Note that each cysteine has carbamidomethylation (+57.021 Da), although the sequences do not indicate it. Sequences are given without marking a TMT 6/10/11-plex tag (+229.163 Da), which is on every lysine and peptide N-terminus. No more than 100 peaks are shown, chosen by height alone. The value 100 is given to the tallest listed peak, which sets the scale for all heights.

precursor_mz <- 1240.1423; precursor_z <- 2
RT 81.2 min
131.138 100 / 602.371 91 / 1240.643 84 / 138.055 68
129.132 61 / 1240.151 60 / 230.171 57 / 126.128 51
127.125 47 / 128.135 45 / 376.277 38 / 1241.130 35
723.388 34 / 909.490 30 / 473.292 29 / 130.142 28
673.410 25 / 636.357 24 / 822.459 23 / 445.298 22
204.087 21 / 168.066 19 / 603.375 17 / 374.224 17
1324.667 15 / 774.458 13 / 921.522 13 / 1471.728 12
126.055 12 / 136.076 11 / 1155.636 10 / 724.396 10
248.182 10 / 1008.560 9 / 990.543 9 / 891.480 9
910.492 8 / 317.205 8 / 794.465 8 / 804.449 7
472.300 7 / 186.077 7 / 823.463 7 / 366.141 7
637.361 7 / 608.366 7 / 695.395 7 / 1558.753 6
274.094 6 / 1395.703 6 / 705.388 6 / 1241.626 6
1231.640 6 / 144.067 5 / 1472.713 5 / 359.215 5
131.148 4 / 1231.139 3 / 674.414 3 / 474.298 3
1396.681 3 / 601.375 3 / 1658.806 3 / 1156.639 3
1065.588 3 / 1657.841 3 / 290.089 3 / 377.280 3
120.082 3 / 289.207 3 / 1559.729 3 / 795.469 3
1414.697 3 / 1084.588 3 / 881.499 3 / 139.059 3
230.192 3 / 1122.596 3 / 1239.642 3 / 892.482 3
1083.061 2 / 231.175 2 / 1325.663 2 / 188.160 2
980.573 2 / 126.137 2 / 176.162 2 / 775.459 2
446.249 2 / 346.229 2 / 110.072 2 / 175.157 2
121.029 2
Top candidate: SGVYSVSVGGSDAYFTAPEK, probability 99%
Modified residues: only the fixed ones
Elemental formula: C106[13C]8H173N23[15N]2O36
Theoretical neutral mass: 2478.2684 Da
Mass error: +0.7 ppm
Intensity explained: 82%
Backbone bonds with an ion: 17 of 19
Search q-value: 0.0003
Protein match: Pentraxin family member (CRP, A0ABI7XJI2)
Residues: 87-106
Residues whose order the peaks leave open: S11-D12, P18-E19
Labelled peaks:
imm F	120.082
reporter	126.128
reporter	127.125
reporter	128.135
reporter	129.132
reporter	130.142
reporter	131.138
reporter	131.148
imm Y	136.076
whole tag	230.171
whole tag 13C	231.175
a1	289.207
b1	317.205
a2	346.229
b2	374.224
y1	376.277
y1 13C	377.280
a3	445.298
b3	473.292
b3 13C	474.298
y3	602.371
y3 13C	603.375
a4	608.366
b4	636.357
b4 13C	637.361
y4	673.410
y4 13C	674.414
a5	695.395
b5-H2O	705.388
b5	723.388
b5 13C	724.396
y5	774.458
y5 13C	775.459
a6	794.465
a6 13C	795.469
b6-H2O	804.449
b6	822.459
b6 13C	823.463
a7	881.499
b7-H2O	891.480
b7-H2O 13C	892.482
b7	909.490
b7 13C	910.492
y6	921.522
b8-H2O	990.543
b8	1008.560
b9	1065.588
y7	1084.588
b10	1122.596
y8	1155.636
y8 13C	1156.639
precursor-H2O++	1231.139
precursor-H2O++ 13C	1231.640
precursor++	1240.151
precursor++ 13C	1240.643
b12	1324.667
b12 13C	1325.663
b13	1395.703
y11-H2O	1396.681
y11	1414.697
y12	1471.728
b14	1558.753
y14	1657.841

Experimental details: Sample species: Felis catus. The study looks for serum protein biomarkers of feline primary cardiomyopathy with congestive heart failure. Serum from cats with cardiomyopathy and congestive heart failure, cats with asymptomatic cardiomyopathy and healthy cats was compared by TMT-based quantitative proteomics. Each run is a TMT sixplex pool of five samples plus a pooled internal standard. The protease here was trypsin. Acquired on Q Exactive.